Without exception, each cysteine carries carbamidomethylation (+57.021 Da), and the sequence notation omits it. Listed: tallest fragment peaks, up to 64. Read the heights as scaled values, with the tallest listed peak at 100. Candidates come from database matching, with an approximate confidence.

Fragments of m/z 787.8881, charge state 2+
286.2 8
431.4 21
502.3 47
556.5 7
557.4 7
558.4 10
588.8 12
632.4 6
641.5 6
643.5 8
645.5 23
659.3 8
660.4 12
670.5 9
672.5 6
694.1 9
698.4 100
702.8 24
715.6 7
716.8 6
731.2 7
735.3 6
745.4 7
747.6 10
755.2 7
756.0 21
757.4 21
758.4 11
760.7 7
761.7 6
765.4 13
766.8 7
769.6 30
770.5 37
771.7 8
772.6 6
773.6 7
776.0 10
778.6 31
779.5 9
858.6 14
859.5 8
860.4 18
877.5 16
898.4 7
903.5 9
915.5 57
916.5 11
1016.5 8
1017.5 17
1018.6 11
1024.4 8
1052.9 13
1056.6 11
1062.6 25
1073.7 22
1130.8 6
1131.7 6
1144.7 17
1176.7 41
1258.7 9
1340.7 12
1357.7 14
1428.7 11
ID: GIDLNM(ox)GCPVANVAK, probability 0.99
Molecular formula: C65H111N19O22S2 | Calculated monoisotopic mass: 1573.7592 Da | Precursor error: +1.5 ppm | Cleavages seen: 11 of 14 | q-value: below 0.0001 | Species: Staphylococcus aureus | Observed mass: 1573.762 Da | Order not fixed by the main ion series: G1-D3, P9-V10
Peak labels: 286.2 -> b3; 431.4 -> y4; 502.3 -> y5; 588.8 -> y11²⁺; 632.4 -> a6; 643.5 -> b6-NH3; 645.5 -> y12²⁺; 660.4 -> b6; 694.1 -> y13-H2O²⁺; 698.4 -> y7; 778.6 -> p-H2O²⁺; 858.6 -> y8; 859.5 -> y8+i; 860.4 -> b8-NH3; 877.5 -> b8; 915.5 -> y9; 916.5 -> y9+i; 1056.6 -> b10-NH3; 1062.6 -> y10; 1073.7 -> b10; 1144.7 -> b11; 1176.7 -> y11; 1258.7 -> b12; 1340.7 -> b13-NH3; 1357.7 -> b13; 1428.7 -> b14

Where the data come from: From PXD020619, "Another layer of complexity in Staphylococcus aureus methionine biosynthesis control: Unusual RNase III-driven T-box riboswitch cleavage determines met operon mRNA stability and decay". Origin (species): Staphylococcus aureus subsp. aureus str. Newman. Sample conditions: strain: Newman; material: cells; medium: chemically defined medium without methionine; treatment: methionine addition after methionine deprivation; dose: 10 mM methionine; time: 60 min after methionine addition; method: Orbitrap Elite, label-free. For digestion, trypsin was used. Fragmentation = CID. Low-resolution MS/MS; allow 0.5 m/z on fragment masses.